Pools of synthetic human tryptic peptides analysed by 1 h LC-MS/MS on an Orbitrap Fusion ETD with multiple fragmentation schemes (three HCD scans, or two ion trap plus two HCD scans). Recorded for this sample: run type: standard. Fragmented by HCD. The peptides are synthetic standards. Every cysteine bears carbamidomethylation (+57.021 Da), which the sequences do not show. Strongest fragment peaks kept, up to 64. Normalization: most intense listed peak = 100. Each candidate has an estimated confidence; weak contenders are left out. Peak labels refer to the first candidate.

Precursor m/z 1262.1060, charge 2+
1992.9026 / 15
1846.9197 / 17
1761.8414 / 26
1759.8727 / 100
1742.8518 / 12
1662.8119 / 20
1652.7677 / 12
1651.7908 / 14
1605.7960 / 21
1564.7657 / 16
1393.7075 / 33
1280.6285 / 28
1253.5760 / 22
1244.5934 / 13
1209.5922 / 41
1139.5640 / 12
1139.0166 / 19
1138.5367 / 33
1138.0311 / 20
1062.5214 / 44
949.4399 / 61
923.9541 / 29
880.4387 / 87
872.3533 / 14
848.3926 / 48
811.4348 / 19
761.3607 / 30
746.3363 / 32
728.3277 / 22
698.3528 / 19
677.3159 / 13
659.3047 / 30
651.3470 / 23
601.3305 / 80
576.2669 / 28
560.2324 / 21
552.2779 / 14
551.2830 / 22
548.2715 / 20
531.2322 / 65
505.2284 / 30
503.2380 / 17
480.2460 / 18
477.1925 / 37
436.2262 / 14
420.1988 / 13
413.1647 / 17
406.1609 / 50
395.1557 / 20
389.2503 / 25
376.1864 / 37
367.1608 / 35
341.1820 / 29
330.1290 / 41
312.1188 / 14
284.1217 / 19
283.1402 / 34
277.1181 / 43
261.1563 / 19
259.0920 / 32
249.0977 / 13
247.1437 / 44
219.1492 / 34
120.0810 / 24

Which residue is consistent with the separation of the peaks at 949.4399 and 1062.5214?
Here the gap is 113.0815, a match for leucine or isoleucine (L/I) with its residue mass of 113.0841.

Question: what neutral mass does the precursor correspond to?
(m/z − 1.00728) × 2 = 2522.197 Da.

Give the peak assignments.
y2 +NK at 261.16 | y3 +K at 389.25 | y5 +PD at 601.33 | y6 +C at 761.36 | y7 +S at 848.39 | y8 +T at 949.44 | y9 +L at 1062.52 | y10 +F at 1209.59 | y11 +A at 1280.63 | y12 +L at 1393.71 | y14 +PD at 1605.80 | y15 +G at 1662.81 | y16 +P at 1759.87 | y16 2+ at 880.44 | y17 2+ +S at 923.95 | b2 +VF at 247.14 | b3 +E at 376.19 | b4 +E at 505.23 | b5 +A at 576.27 | b6 +T at 677.32 | y16-NH3 at 1742.85 | b6-H2O at 659.30 | b7-H2O at 746.34 | a2 at 219.15 | a5 at 548.27 | int EE at 259.09 | int FE at 277.12 | int EEA-H2O at 312.12 | int EEA at 330.13 | int PDK at 341.18 | int PGPD at 367.16 | int FEE at 406.16 | int PGPDL at 480.25 | int PGPDLA at 551.28 | F immonium at 120.08

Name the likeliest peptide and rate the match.
VFEEATSPGPDLAFLTSCPDKNK
Posterior probability: 99%

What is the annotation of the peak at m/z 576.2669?
The peak at m/z 576.2669 is assigned to b5, which represents the first 5 residues (VFEEA), charge 1+.

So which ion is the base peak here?
m/z 1759.8727: y16, the last 16 residues (PGPDLAFLTSCPDKNK), charge 1+.

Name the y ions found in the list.
y2, y3, y5, y6, y7, y8, y9, y10, y11, y12, y14, y15, y16 and y17.

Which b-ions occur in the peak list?
b2, b3, b4, b5 and b6.